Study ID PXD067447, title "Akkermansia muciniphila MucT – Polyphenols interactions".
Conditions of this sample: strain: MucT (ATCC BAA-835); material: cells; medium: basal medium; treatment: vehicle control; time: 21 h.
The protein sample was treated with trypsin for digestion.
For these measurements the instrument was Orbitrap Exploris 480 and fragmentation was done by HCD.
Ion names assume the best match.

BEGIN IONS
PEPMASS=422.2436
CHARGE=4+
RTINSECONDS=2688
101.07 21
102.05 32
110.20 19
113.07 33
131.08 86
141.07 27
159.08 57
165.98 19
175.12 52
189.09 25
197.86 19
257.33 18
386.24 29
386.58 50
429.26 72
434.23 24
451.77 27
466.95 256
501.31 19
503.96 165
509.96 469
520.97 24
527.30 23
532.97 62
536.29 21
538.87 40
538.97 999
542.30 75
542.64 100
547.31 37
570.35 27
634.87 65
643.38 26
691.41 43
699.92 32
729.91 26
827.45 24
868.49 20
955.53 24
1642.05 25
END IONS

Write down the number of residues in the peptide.
The peptide has 14 residues.

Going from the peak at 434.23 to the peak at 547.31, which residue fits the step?
Gap: 113.08 | Match: leucine or isoleucine (L/I) | Residue mass: 113.08

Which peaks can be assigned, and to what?
y1 +R: 175.12
y3 +CR: 434.23
y4 +L: 547.31
y9 3+: 386.24
y10 2+ +E: 643.38
y10 3+: 429.26
y11 2+ +I: 699.92
y11 3+: 466.95
y12 3+ +E: 509.96
y13 3+ +S: 538.97
b2 +AS: 159.08
y9-NH3 2+: 570.35
y10-NH3 2+: 634.87
y11-NH3 2+: 691.41
b2-H2O: 141.07
a2: 131.08
Q immonium: 101.07
E immonium: 102.05

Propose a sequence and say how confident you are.
ASEIERVIQILCRR
Conf.: high
Other contenders: none found

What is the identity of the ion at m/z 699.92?
mz=699.92; ion=y11 2+; description=the last 11 residues (IERVIQILCRR), charge 2+

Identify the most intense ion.
m/z 538.97 represents y13 3+, namely the last 13 residues (SEIERVIQILCRR), charge 3+.

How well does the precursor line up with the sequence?
The error is +2.7 ppm relative to the theoretical m/z of 422.2424.